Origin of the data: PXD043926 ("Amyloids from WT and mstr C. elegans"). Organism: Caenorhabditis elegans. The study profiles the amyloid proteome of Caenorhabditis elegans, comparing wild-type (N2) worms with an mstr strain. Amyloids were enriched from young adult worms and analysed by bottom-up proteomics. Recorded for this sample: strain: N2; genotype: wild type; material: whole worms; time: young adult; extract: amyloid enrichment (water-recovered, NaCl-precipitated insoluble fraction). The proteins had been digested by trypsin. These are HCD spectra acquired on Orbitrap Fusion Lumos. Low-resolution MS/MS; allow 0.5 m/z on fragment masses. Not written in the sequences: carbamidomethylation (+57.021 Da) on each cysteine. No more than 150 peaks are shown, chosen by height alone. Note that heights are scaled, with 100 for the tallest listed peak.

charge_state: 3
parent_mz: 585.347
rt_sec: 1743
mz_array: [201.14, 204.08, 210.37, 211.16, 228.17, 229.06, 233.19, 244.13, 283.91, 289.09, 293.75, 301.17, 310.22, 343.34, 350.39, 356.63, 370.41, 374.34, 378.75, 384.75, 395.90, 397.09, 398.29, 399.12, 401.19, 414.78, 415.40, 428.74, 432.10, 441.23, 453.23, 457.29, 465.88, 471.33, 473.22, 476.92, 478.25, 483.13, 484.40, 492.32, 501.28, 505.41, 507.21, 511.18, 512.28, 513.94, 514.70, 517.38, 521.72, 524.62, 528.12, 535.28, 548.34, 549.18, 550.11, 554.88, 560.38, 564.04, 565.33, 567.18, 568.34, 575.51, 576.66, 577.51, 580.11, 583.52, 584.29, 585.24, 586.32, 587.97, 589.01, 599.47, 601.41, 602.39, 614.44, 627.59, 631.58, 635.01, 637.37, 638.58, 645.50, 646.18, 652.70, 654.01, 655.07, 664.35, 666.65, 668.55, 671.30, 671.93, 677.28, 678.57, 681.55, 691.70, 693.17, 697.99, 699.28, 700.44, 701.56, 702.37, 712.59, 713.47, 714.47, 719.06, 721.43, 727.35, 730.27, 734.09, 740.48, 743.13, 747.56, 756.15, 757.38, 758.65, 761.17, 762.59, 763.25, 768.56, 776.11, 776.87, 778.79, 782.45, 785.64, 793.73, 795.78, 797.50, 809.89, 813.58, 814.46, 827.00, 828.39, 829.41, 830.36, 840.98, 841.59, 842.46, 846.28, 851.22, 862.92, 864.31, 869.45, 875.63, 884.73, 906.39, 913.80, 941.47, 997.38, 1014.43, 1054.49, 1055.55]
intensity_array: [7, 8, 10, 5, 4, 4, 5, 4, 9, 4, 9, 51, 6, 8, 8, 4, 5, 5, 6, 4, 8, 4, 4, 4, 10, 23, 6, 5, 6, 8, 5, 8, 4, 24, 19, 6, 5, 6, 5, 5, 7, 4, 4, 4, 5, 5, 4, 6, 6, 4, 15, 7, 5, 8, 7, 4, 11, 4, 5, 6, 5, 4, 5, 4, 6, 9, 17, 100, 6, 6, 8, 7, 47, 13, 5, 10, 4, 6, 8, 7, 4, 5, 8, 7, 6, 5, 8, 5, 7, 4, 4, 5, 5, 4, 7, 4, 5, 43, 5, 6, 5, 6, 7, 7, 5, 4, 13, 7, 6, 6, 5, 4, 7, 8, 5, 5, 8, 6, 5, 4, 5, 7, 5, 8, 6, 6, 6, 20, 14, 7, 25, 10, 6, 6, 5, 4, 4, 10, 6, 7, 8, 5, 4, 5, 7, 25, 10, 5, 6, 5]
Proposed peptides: {"KRSEIVDILVQGLQR": "very strong"}
Modified residues: none
Theoretical neutral mass: 1753.0210 Da
Bond coverage: 8 of 14
Observed mass: 1753.019 Da
Fragment matches: 301.17 [y5 2+], 414.78 [b7 2+], 471.33 [b8 2+], 473.22 [y4], 501.28 [b4], 601.41 [y5], 602.39 [y5 isotope], 614.44 [b5], 627.59 [y11 2+], 700.44 [y6], 701.56 [y6 isotope], 713.47 [b6], 813.58 [y7 or y14 2+], 828.39 [b7], 829.41 [b7 isotope], 941.47 [b8]